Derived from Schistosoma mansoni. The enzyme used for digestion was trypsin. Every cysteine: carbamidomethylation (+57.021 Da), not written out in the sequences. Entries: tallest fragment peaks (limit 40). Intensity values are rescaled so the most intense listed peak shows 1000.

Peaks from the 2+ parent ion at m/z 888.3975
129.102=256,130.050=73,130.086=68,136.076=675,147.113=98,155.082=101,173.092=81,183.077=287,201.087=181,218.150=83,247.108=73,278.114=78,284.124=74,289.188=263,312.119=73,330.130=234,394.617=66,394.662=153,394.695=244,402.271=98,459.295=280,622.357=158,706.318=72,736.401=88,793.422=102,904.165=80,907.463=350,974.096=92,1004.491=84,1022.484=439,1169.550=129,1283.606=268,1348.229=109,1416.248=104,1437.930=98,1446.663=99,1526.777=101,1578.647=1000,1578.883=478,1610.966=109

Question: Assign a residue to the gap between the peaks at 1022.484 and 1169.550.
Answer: A residue mass of 147.068, that of phenylalanine (F), matches the observed gap of 147.066.

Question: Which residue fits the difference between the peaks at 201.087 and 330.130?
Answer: The spacing of 129.043 matches glutamate (E), whose residue mass is 129.043.

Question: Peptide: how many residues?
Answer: 16 amino acid residues.

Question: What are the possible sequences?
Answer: EAEYNFDNGNYGLAAK
Est. probability: 99%
Also possible: none in contention

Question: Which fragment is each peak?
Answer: 136.076: Y immonium, 1022.484: y10, 907.463: y9, 183.077: b2-H2O, 459.295: y5, 1283.606: y12, 289.188: y3, 129.102: y1-H2O, 330.130: b3, 201.087: b2, 622.357: y6, 1169.550: y11, 793.422: y8, 1446.663: y13, 147.113: y1, 402.271: y4, 736.401: y7, 218.150: y2, 173.092: a2, 278.114: int(YN), 312.119: b3-H2O, 130.086: y1-NH3

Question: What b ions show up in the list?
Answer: b2 and b3.